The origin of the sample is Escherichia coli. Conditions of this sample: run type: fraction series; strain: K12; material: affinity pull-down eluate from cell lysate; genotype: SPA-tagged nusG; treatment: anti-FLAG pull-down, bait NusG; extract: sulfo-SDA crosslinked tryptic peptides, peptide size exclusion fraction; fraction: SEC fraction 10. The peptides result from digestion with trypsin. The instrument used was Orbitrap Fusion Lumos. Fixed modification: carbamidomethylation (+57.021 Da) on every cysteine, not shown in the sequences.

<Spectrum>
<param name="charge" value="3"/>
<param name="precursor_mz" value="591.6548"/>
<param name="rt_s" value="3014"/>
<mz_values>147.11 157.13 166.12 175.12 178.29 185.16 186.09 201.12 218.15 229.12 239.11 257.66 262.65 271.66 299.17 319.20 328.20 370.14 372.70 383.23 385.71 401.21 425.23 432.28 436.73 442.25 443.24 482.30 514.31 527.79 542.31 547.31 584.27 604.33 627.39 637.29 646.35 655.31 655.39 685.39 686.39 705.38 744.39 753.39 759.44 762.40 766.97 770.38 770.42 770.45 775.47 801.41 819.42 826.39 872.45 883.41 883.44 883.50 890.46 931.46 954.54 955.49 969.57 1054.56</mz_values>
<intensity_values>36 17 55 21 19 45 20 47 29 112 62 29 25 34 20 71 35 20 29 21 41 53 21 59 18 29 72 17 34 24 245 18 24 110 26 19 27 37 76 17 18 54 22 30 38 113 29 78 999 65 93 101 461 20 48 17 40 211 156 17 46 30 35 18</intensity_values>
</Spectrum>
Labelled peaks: y1 at 147.11, internal GQ at 186.09, y2-17 at 201.12, y2 at 218.15, internal LD at 229.12, b5-18^2 at 262.65, b5^2 at 271.66, internal LAGG at 299.17, y3 at 319.20, b6^2 at 328.20, y8-18^2 at 372.70, b7^2 at 385.71, y9-18^2 at 401.21, b4-18 at 425.23, y4 at 432.28, y10-18^2 at 436.73, b8^2 at 442.25, b4 at 443.24, a5 at 514.31, b5 at 542.31, y5 at 547.31, y6 at 604.33, a6 at 627.39, b6 at 655.39, y7 at 705.38, y8-18 at 744.39, b7-17 at 753.39, y8 at 762.40, b7 at 770.42, y9-18 at 801.41, y9 at 819.42, y10-18 at 872.45, b8 at 883.50, y10 at 890.46, b9 at 954.54
Best candidate: RGQTVLDLAGGTGDLTAK
Confidence: very strong
Elemental formula: C74H129N23O27
Precursor error: -0.1 ppm
Matched intensity: 79%
Cleavages seen: 14 of 17
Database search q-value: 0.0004
Source protein: Ubiquinone/menaquinone biosynthesis C-methyltransferase UbiE (ubiE, P0A888)
Protein positions: 63-80
Precursor neutral mass: 1771.943 Da
Order not fixed by the main ion series: R1-T4